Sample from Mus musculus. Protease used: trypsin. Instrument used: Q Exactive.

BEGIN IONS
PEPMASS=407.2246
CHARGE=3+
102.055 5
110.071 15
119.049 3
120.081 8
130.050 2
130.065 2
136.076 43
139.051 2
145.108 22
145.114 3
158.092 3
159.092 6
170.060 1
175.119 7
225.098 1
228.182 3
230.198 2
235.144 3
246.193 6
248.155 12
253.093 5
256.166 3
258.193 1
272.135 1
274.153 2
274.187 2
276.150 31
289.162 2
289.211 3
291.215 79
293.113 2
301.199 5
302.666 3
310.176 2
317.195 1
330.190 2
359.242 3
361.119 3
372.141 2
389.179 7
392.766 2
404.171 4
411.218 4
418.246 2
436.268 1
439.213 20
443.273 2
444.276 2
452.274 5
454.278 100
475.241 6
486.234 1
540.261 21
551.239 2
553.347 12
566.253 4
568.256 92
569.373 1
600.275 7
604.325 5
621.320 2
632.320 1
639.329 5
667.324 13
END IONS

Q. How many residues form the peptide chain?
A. 7 residues long.

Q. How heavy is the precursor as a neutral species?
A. Taking the proton mass 1.00728 off the m/z and then multiplying by 3 gives 1218.652 Da.

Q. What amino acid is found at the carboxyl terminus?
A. K = lysine.

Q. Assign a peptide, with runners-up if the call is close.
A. (+144.10)-MYEVVYK(+144.10) (confidence 99%)

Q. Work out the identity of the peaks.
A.
imm E: 102.055
imm Y: 136.076
intact tag: 145.108
a1: 248.155
y1-NH3: 274.187
b1: 276.150
y1: 291.215
YE internal: 293.113
a2: 411.218
y2-H2O: 436.268
b2: 439.213
y2: 454.278
a3: 540.261
y3: 553.347
b3: 568.256
a4: 639.329
b4: 667.324

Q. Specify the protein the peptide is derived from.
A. Prenylcysteine oxidase 1 (Pcyox1, Q9CQF9), residues 292 to 298.

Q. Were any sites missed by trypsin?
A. No.